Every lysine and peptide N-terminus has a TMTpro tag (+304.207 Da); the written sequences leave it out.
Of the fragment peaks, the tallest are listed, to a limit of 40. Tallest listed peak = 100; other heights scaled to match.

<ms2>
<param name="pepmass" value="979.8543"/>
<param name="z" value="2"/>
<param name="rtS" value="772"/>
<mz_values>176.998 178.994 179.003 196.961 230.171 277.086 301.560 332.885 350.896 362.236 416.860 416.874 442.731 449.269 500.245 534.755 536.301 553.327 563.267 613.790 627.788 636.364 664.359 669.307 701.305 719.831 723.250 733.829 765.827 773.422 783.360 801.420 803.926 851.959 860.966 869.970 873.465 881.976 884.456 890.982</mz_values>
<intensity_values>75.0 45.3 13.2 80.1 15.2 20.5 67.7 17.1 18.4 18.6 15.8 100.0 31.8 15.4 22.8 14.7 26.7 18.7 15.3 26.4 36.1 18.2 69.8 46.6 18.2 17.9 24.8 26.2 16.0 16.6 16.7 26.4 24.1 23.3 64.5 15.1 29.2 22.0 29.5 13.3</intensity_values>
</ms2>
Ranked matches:
  GSSQHT(ph)DS(ph)GEM(ox)EVD - very strong
Modified residues: phosphorylation on T6, phosphorylation on S8 and oxidation on M11
Molecular formula: C64[13C]7H114N18[15N]2O38P2S
Calculated mass: 1957.6974 Da
Mass error: -1.7 ppm
Intensity explained: 20%
Cleavages seen: 5 of 13
From protein: Heat shock 70 kDa protein 4L (Hspa4l, P48722)
Location: 825-838
Species: Mus musculus
Order not fixed by the main ion series: T6-D14
Fragment matches: 362.236 = b1, 449.269 = b2, 536.301 = b3, 664.359 = b4, 801.420 = b5, 884.456 = b6-98, 500.245 = b7-98^2+, 636.364 = a4, 773.422 = a5

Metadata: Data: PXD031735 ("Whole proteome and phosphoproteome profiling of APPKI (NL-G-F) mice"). The sample derives from Mus musculus. Sample conditions: material: brain. Digestion protease: trypsin. Instrument: Q Exactive HF; fragmentation: HCD.